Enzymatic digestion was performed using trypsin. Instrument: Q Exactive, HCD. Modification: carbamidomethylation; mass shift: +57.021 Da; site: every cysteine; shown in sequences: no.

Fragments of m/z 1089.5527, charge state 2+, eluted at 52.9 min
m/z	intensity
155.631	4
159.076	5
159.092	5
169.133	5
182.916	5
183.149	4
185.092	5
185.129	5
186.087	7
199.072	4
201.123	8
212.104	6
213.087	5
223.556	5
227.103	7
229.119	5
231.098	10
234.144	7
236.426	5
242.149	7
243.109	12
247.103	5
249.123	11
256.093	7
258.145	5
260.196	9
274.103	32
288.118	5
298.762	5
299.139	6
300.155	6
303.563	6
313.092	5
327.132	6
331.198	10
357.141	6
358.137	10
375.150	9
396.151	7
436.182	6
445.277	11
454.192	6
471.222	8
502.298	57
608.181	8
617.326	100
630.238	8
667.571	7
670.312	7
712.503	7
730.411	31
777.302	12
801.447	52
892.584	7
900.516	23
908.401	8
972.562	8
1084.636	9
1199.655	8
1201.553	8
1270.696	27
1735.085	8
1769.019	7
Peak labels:
260.196  y2
445.277  y4
502.298  y5
617.326  y6
730.411  y7
801.447  y8
900.516  y9
1084.636  y11
1199.655  y12
1270.696  y13
274.103  b3
375.150  b4
908.401  b9
256.093  b3-H2O
357.141  b4-H2O
630.238  b7-H2O
777.302  b8-H2O
159.076  internal-TG
185.129  internal-IA
186.087  internal-GQ
201.123  internal-DL-CO
213.087  internal-ET-H2O
229.119  internal-DL
231.098  internal-ET
242.149  internal-QL
243.109  internal-GGQ
249.123  internal-TF
288.118  internal-GET
300.155  internal-IAD
358.137  internal-N(deam)GGQ
Suggested sequence: SGETGDTFIADLAVAIN(deam)GGQLK
Estimated probability: 0.99
Precursor error: +2.6 ppm; Share of listed intensity explained: 71%; Backbone bonds with an ion: 12 of 21; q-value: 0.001; Neutral mass: 2177.091 Da; Stretches of unproven order: S1-E3, G5-I9, L12-A13, G19-Q20, L21-K22